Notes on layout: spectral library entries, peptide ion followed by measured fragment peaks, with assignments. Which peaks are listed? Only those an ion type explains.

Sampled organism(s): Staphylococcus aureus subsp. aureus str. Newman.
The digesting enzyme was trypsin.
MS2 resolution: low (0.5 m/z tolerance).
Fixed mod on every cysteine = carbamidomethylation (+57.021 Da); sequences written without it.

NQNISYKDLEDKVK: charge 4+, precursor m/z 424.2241
226.04 3 b2-NH3
243.05 3 b2
245.23 6 y4++
366.29 8 y6++
415.73 100 b7-H2O++
446.74 8 y11+++
484.74 23 y12+++
569.52 5 y9++
613.05 15 y10++
618.40 2 y5
Confidence: 99%